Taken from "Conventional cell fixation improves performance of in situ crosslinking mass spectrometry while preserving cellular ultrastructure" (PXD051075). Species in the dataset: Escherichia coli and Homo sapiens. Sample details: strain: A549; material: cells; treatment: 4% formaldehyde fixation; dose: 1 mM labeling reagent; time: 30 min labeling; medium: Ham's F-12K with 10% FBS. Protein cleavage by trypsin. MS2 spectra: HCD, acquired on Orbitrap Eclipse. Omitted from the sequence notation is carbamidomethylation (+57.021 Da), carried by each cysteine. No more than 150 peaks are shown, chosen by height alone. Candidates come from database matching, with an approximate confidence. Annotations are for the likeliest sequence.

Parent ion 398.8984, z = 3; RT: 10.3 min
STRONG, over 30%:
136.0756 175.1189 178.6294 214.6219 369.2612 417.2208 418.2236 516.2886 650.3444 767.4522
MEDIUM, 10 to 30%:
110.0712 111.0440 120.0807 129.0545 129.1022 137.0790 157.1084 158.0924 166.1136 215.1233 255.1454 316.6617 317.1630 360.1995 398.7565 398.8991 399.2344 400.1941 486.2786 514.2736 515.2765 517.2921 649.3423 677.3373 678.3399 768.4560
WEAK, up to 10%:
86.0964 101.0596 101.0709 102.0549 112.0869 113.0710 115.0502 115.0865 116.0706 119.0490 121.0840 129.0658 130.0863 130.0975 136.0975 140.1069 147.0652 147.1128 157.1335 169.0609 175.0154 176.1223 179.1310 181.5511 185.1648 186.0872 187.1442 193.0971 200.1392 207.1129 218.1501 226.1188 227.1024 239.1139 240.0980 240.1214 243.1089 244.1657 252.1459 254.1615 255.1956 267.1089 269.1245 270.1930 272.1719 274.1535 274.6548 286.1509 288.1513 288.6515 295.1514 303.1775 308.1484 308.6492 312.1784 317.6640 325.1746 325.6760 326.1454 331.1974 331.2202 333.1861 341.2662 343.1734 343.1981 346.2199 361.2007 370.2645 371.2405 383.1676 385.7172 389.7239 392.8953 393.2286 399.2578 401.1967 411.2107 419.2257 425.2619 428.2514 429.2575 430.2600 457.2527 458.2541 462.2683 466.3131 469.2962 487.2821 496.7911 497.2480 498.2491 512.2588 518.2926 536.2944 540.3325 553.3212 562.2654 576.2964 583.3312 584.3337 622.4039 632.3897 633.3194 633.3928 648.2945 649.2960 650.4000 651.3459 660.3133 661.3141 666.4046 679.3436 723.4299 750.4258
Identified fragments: 86.0964 immonium L/I, 110.0712 immonium H, 112.0869 immonium R-NH3, 157.1084 b_2²⁺, 158.0924 y_1-NH3, 175.1189 y_1, 176.1223 y_1 M+1, 214.6219 b_3²⁺, 215.1233 b_3²⁺ M+1, 270.1930 y_2-H2O, 343.1734 internal-RDA, 343.1981 internal-ALTG, 385.7172 b_7²⁺, 392.8953 precursor-H2O³⁺, 393.2286 precursor-H2O³⁺ M+1, 398.8991 precursor³⁺, 399.2344 precursor³⁺ M+1, 411.2107 b_3-NH3, 425.2619 y_3, 583.3312 y_5, 750.4258 y_7-NH3, 767.4522 y_7, 768.4560 y_7 M+1
Leading candidate: RRDALTGHLR 0.80